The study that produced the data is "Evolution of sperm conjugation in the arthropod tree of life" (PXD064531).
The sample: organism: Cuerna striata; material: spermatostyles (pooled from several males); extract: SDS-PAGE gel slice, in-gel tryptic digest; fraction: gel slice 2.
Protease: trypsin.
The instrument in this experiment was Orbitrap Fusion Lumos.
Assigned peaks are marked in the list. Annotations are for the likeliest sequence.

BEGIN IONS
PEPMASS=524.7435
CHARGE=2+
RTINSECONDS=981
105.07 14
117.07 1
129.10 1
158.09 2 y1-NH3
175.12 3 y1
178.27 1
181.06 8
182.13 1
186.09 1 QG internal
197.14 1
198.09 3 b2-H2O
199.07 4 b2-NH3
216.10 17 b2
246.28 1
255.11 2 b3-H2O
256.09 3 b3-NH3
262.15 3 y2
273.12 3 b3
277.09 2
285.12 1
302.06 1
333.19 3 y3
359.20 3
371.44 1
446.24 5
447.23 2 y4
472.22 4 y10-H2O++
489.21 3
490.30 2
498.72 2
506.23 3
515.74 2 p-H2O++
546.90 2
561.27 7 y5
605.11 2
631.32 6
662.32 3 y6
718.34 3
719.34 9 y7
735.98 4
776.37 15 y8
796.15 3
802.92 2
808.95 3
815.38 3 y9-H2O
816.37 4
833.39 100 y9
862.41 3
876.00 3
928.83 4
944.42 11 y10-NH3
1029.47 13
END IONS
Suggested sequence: SQGGGTNNASR
P(correct): 99%
PTMs: none; Explained intensity: 66%; Bond coverage: 9 of 10; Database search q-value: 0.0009; Source protein: Mitochondrial-processing peptidase subunit beta (g.26414, A0A1B6GLP2); Protein positions: 310-320; Order taken from the database: S1-Q2